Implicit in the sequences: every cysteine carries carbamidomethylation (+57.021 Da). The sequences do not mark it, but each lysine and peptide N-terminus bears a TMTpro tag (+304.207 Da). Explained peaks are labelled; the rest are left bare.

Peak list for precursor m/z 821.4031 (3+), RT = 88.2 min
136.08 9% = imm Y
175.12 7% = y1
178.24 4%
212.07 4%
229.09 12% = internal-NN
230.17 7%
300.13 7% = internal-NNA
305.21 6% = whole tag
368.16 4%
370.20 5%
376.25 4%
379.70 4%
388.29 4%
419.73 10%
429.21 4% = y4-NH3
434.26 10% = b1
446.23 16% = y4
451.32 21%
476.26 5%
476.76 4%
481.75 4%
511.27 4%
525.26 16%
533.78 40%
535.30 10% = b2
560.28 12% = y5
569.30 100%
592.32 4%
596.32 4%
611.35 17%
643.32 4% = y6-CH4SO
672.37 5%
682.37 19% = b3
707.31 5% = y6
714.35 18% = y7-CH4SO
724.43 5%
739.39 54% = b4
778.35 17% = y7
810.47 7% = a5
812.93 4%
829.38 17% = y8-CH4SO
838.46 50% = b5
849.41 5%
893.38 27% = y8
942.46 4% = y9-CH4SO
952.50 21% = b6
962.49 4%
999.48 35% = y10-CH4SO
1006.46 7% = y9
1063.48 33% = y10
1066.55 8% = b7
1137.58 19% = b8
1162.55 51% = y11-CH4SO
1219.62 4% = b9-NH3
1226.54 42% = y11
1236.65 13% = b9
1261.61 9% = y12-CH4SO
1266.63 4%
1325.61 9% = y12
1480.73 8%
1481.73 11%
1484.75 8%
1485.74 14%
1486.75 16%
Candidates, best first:
1. ETFGVNNAVYGIDAM(+15.99)NPSSR | 0.99
Mods: oxidation on M15; Elemental formula: C99[13C]7H165N27[15N]2O36S; Monoisotopic mass: 2461.1868 Da; Protein match: Eukaryotic translation initiation factor 3 subunit J (EIF3J, O75822); Protein positions: 134-153; Organism: Homo sapiens; Measured neutral mass: 2461.187 Da

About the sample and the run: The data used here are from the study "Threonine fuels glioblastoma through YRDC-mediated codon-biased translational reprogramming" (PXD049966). Species: Homo sapiens. Recorded for this sample: strain: GSC456; material: glioblastoma stem cells; health: glioblastoma; fraction: 04. enzyme=trypsin. For these measurements the instrument was Orbitrap Fusion Lumos and fragmentation was done by HCD.